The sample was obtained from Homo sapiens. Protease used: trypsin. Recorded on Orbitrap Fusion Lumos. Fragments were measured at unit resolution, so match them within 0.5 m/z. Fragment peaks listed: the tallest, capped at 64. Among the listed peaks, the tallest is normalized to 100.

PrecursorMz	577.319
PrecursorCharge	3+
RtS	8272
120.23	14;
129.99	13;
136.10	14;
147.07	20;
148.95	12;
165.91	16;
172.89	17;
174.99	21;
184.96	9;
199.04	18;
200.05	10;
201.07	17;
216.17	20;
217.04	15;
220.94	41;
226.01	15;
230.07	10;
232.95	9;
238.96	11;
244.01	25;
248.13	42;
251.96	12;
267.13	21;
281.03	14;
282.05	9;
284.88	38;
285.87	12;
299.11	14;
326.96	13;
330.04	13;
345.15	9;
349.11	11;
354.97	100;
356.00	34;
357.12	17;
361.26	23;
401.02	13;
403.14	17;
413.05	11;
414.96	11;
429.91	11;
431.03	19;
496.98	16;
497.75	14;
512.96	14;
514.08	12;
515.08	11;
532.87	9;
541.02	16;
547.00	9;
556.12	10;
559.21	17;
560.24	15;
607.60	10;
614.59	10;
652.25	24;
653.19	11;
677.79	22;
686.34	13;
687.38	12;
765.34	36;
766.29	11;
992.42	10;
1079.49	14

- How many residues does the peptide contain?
  The peptide has 14 residues.

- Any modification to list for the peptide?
  None.

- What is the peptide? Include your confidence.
  NEIFFSNILHNILR
Posterior probability: 99%

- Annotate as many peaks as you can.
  {"y1": 174.99, "y3(2+)": 201.07, "b2-H2O": 226.01, "b2": 244.01, "y8(2+)": 496.98, "y5": 652.25, "y5 iso1": 653.19, "y6": 765.34, "y6 iso1": 766.29, "y8": 992.42, "y9": 1079.49}

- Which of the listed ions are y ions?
  y1, y3, y5, y6, y8 and y9.